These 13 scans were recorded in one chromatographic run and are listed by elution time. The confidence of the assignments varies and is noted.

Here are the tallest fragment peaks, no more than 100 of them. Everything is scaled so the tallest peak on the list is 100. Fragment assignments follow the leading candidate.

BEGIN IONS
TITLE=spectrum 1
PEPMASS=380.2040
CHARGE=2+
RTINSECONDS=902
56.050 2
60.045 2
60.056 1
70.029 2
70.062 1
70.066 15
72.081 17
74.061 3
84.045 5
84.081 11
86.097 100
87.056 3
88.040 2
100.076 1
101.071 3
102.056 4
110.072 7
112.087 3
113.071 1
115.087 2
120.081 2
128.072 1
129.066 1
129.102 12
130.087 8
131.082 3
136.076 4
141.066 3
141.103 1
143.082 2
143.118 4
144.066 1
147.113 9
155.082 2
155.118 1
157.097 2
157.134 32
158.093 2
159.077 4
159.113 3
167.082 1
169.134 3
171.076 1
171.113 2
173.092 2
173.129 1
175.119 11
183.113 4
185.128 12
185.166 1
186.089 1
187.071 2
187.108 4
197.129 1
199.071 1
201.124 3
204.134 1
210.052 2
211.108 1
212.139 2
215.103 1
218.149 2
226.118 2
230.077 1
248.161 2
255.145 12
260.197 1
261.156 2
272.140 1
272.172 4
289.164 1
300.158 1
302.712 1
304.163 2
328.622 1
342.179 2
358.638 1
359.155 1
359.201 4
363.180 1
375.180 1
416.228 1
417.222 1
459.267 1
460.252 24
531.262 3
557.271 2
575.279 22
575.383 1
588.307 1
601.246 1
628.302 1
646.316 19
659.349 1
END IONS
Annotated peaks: 175.12 [y1 +R]; 272.17 [y2 +P]; 359.20 [y3 +S]; 460.25 [y4 +T]; 575.28 [y5 +D]; 646.32 [y6 +A]; 185.13 [b2 +LA]; 300.16 [b3 +D]; 158.09 [y1-NH3]; 255.15 [y2-NH3]; 342.18 [y3-NH3]; 557.27 [y5-H2O]; 628.30 [y6-H2O]; 157.13 [a2]; 159.08 [int(AD-CO)]; 187.07 [int(AD)]; 60.05 [imm. S]; 70.07 [imm. P]; 74.06 [imm. T]; 86.10 [imm. L/I]; 88.04 [imm. D]; 112.09 [imm. R-NH3]
Putative peptide: LADTSPR (0.95)

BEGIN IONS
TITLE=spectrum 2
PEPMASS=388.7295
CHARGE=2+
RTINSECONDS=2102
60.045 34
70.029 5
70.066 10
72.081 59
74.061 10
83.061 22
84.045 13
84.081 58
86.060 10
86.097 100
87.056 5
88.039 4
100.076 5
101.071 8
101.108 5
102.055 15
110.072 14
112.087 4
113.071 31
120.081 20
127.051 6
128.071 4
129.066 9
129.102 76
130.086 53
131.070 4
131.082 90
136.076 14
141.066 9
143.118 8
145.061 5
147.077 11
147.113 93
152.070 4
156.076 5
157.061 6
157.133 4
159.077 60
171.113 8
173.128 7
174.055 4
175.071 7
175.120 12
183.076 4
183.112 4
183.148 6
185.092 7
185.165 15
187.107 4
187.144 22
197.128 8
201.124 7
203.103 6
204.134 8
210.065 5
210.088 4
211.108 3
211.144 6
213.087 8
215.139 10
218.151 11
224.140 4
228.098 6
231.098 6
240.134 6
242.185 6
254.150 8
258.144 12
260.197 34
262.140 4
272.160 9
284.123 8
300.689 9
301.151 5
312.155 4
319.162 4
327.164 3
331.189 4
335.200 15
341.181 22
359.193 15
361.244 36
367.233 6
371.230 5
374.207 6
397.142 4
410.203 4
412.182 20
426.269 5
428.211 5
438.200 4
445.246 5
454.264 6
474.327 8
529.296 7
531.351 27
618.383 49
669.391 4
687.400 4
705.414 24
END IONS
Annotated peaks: none made
Putative peptide: no reliable match

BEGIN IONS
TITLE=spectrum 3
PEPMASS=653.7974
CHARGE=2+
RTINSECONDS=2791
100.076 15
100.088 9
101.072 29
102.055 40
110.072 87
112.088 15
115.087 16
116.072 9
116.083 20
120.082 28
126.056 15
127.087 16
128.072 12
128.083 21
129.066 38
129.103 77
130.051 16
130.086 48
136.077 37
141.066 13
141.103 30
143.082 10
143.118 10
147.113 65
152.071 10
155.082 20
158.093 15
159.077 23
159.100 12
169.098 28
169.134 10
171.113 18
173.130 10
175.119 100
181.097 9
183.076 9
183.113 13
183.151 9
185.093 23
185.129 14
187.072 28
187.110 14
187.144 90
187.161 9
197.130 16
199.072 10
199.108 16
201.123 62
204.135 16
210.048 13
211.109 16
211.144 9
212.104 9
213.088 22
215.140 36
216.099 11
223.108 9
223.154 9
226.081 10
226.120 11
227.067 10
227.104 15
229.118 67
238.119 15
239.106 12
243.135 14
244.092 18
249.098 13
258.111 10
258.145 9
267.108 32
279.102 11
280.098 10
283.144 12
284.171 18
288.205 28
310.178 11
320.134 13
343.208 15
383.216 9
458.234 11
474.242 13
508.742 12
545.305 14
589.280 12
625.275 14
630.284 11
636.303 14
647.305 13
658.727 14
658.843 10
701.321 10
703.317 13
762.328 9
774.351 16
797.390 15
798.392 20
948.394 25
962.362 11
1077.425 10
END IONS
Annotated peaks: none made
Putative peptide: unknown

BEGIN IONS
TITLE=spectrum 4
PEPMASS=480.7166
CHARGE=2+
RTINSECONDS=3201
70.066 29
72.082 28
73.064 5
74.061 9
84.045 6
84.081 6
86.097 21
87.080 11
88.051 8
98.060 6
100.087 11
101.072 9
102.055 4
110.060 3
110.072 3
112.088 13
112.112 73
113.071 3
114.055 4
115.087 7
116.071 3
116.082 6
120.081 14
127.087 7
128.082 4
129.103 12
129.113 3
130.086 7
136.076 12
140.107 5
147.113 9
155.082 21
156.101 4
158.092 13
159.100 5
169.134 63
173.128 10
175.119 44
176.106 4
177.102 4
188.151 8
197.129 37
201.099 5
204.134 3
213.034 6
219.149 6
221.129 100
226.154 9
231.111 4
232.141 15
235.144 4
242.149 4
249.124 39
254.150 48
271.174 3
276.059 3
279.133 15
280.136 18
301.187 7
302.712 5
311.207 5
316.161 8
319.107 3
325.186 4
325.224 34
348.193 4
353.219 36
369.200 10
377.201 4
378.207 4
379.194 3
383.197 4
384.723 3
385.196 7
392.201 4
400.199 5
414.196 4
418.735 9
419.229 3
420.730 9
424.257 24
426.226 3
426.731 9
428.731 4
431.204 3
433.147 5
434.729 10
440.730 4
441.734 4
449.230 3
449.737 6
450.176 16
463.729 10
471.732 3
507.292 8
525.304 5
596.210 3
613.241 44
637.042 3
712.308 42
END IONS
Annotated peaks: none made
Putative peptide: unassigned

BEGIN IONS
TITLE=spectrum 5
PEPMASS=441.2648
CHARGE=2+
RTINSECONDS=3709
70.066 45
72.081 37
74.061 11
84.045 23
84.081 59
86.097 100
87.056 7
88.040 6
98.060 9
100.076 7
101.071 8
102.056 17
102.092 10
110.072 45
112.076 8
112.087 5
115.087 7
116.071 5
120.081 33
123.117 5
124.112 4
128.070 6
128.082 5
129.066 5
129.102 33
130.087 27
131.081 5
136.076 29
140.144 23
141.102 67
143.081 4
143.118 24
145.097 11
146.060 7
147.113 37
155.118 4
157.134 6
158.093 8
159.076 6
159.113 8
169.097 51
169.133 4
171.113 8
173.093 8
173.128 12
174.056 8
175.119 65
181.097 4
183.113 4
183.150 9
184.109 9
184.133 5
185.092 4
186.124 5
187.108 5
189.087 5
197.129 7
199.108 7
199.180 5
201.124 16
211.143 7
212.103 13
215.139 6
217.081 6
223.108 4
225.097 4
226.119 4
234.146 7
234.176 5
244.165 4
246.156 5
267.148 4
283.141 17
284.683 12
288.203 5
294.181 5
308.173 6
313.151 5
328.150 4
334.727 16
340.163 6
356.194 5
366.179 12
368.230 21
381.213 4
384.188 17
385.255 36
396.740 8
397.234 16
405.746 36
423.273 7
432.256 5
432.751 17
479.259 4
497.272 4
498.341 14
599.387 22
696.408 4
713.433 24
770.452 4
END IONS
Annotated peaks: none made
Putative peptide: no reliable match

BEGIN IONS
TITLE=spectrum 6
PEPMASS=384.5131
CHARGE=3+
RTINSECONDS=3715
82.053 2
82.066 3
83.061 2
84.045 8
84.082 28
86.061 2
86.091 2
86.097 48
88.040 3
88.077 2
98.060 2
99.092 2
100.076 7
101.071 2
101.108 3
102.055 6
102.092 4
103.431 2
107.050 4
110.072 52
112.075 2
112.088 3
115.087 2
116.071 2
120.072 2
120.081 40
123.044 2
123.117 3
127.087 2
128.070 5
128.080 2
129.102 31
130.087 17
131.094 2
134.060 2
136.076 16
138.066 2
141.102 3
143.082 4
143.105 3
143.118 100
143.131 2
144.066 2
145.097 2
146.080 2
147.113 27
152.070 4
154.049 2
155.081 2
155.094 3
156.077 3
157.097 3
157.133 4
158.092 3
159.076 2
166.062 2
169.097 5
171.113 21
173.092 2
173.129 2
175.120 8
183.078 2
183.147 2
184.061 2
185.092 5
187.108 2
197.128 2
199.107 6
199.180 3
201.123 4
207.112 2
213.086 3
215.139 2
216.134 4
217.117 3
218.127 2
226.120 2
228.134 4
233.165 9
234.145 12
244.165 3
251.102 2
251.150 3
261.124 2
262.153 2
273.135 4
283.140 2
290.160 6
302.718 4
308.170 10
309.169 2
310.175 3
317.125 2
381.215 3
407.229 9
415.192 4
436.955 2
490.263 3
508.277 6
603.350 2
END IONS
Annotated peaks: none made
Putative peptide: not identified

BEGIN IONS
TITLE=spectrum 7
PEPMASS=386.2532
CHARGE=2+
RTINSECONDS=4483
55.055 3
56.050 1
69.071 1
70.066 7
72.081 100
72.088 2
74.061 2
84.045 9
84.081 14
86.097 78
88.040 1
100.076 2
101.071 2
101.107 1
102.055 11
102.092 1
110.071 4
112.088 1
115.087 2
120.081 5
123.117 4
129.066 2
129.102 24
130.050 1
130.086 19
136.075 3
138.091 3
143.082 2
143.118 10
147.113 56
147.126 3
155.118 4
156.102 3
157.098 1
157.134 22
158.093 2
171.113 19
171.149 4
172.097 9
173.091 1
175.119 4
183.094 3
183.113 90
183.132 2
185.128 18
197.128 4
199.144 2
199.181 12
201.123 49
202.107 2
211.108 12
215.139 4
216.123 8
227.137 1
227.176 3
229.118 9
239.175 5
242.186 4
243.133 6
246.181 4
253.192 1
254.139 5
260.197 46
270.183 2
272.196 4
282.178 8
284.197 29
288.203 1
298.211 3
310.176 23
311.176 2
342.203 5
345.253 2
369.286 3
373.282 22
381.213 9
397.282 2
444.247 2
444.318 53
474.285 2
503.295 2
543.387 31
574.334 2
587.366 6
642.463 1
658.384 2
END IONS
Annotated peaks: 147.11 [y1 +K]; 260.20 [y2 +I]; 373.28 [y3 +L]; 444.32 [y4 +A]; 543.39 [y5 +V]; 272.20 [y5++]; 229.12 [b2 +EV]; 129.10 [y1-H2O]; 130.09 [y1-NH3]; 242.19 [y2-H2O]; 211.11 [b2-H2O]; 310.18 [b3-H2O]; 381.21 [b4-H2O]; 102.06 [a1]; 201.12 [a2]; 143.12 [int(VA-CO)]; 157.13 [int(AL-CO)]; 171.11 [int(VA)]; 171.15 [int(VV-CO)]; 185.13 [int(AL)]; 199.14 [int(VV)]; 199.18 [int(LI-CO)]; 227.18 [int(LI)]; 270.18 [int(VVA)]; 284.20 [int(VAL)]; 298.21 [int(ALI)]; 397.28 [int(VALI)]; 72.08 [imm. V]; 84.05 [imm. E-H2O]; 84.08 [imm. K-NH3]; 86.10 [imm. L/I]; 101.11 [imm. K]
Putative peptide: EVVALIK (0.95)

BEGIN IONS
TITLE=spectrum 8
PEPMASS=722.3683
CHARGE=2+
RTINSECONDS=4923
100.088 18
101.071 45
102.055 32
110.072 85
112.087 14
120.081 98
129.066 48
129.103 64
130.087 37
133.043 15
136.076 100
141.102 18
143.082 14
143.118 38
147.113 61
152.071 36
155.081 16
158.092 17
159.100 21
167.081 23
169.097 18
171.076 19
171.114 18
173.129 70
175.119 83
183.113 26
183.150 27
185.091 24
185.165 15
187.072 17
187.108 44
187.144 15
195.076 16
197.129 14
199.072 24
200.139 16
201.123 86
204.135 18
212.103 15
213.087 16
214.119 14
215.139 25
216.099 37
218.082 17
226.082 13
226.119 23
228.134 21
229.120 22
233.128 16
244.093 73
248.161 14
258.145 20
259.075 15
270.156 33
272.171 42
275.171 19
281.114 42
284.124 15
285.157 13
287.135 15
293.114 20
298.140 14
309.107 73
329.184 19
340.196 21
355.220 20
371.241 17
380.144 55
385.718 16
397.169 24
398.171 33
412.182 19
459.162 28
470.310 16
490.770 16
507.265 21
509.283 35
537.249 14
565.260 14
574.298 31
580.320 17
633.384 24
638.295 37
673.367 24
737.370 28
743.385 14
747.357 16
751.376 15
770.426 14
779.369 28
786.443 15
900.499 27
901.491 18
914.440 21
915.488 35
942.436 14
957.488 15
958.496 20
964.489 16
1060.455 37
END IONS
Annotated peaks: none made
Putative peptide: no reliable match

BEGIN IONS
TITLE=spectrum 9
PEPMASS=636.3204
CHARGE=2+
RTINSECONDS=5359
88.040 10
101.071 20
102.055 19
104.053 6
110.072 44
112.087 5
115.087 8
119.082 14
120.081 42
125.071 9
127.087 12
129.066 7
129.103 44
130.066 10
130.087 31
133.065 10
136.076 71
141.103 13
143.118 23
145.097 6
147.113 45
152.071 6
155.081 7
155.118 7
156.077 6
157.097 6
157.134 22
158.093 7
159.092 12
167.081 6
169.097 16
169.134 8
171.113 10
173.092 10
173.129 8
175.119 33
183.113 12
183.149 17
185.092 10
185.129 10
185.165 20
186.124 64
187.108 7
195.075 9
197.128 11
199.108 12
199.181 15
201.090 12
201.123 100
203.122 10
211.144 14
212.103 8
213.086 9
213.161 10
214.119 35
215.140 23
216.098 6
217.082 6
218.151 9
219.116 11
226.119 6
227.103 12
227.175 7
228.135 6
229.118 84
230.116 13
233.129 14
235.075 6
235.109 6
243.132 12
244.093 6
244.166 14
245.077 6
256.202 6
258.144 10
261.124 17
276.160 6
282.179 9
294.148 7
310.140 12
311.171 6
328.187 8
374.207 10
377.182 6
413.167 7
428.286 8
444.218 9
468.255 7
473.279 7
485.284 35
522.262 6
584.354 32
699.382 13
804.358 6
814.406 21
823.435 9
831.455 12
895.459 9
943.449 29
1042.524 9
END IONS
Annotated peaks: 147.11 [y1 +K]; 294.15 [y2 +M(ox)]; 522.26 [y4 +VE]; 895.46 [y7 +PYL]; 214.12 [b2 +NV]; 377.18 [b3 +Y]; 129.10 [y1-H2O]; 130.09 [y1-NH3]; 831.46 [y7-CH4SO]; 186.12 [a2]; 102.06 [imm. E]; 104.05 [imm. M]; 136.08 [imm. Y]
Putative peptide: NVYPYLVEM(ox)K (0.45); another sequence or form (0.55)

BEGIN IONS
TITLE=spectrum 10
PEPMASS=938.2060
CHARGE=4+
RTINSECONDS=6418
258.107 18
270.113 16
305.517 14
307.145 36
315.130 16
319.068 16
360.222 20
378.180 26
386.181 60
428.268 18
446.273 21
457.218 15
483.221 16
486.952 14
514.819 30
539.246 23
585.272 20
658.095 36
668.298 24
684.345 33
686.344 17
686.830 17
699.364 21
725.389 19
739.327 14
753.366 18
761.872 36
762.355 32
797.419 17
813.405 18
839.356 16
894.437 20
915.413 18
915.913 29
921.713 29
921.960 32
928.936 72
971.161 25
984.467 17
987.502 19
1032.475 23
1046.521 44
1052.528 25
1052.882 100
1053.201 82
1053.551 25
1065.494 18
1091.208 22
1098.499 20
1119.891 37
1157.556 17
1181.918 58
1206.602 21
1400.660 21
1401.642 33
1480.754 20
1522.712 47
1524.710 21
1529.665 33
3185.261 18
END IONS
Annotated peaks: none made
Putative peptide: unknown

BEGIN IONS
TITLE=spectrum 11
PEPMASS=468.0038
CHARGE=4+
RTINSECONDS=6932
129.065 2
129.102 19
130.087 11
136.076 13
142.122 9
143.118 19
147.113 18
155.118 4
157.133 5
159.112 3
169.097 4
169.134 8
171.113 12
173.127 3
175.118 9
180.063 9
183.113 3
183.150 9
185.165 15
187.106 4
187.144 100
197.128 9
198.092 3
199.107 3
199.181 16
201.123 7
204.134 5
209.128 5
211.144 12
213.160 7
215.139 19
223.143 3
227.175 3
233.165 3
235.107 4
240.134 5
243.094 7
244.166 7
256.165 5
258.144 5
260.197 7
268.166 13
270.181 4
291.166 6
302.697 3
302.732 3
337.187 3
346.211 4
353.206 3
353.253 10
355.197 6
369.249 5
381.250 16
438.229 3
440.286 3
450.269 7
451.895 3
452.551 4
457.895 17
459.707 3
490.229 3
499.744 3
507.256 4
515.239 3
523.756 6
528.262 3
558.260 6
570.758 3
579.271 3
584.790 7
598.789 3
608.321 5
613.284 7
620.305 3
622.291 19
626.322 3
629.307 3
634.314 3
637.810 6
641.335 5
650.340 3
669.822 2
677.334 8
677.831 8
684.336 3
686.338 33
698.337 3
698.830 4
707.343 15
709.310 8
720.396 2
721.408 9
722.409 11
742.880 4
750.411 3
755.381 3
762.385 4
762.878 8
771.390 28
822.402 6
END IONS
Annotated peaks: none made
Putative peptide: not identified

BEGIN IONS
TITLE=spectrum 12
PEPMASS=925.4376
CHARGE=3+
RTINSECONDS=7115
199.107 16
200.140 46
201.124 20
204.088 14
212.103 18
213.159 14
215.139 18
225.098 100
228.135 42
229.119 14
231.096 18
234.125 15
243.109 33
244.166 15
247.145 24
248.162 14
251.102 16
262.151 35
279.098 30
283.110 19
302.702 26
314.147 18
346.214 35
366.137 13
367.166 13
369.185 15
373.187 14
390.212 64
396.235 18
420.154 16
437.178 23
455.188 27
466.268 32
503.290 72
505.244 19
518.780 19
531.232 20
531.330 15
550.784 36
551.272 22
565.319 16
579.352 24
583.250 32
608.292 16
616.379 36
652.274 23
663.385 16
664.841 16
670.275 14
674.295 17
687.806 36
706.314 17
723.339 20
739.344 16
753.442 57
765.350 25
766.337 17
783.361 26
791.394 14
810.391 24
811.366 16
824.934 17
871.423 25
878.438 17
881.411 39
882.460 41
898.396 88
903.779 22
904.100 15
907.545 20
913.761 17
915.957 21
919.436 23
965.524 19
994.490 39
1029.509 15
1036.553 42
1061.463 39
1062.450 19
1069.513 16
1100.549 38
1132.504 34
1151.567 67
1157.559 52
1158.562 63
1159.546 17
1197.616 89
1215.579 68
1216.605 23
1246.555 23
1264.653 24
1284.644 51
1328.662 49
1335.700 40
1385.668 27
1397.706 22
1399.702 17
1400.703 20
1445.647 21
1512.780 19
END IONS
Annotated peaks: none made
Putative peptide: no peptide assigned

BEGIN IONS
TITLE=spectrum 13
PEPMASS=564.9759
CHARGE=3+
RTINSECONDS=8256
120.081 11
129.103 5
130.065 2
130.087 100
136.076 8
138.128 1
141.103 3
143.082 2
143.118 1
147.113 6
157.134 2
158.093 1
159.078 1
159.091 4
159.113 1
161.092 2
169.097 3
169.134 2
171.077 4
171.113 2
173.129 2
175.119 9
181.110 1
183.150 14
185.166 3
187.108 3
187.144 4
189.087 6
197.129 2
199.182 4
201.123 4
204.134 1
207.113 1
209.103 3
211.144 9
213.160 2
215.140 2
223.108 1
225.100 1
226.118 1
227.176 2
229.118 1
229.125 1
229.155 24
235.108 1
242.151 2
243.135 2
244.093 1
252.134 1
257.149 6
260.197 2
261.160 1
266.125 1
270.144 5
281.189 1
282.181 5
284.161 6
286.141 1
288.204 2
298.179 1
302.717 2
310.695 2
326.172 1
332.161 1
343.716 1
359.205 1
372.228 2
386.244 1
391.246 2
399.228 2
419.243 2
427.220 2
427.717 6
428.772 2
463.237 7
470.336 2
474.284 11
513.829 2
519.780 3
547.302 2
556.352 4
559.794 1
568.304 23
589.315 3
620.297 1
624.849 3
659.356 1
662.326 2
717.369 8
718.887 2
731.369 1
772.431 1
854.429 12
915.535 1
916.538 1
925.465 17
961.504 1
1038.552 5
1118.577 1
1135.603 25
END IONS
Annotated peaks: none made
Putative peptide: no peptide assigned

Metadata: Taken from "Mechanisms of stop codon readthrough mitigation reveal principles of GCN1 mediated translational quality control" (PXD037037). The study's record names Caenorhabditis elegans and Homo sapiens. Protease: trypsin. How were the spectra acquired? On Q Exactive HF, using HCD.